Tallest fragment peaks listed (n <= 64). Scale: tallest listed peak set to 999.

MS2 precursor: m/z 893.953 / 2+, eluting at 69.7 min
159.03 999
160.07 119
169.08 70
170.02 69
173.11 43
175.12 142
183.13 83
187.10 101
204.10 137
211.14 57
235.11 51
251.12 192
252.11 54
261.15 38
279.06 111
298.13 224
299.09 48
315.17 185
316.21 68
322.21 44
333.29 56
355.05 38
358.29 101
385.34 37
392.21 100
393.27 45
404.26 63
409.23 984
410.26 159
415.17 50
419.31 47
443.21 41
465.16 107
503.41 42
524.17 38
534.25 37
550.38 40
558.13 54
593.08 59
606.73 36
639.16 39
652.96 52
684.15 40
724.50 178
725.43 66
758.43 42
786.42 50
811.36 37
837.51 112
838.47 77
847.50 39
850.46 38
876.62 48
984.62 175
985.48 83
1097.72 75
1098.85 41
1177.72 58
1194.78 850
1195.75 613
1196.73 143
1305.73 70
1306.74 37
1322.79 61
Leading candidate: DYWQPIFISLDPHR
Probability correct: 99%
Other contenders: nothing close
Mods: none | Protein: Electon transport protein SCO1/SCO2, putative (Tb09.160.1140, Q38FS2) | Residues: 172-185 | Taxon: Trypanosoma brucei
Interpreted peaks:
- Imm-W, 159.03
- y1, 175.12
- a2, 251.12
- b2-H2O, 261.15
- b2, 279.06
- y3-NH3, 392.21
- y3, 409.23
- y3 M+1, 410.26
- y7++, 419.31
- b3, 465.16
- y4, 524.17
- y6, 724.50
- y6 M+1, 725.43
- b6-NH3, 786.42
- y7, 837.51
- y7 M+1, 838.47
- y8, 984.62
- y8 M+1, 985.48
- y9, 1097.72
- y9 M+1, 1098.85
- y10-NH3, 1177.72
- y10, 1194.78
- y10 M+1, 1195.75
- y11-NH3, 1305.73
- y11-NH3 M+1, 1306.74
- y11, 1322.79

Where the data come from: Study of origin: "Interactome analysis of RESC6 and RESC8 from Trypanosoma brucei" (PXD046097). In terms of species, the sample is from Trypanosoma brucei. Recorded for this sample: strain: procyclic form 29-13; material: mitochondrial extract; extract: streptavidin pulldown of biotinylated proteins; genotype: RESC8-TurboID, RESC14 RNAi. The proteins had been digested by trypsin. Instrument = Orbitrap Fusion Lumos; fragmentation = HCD. Fragments were measured at unit resolution, so match them within 0.5 m/z.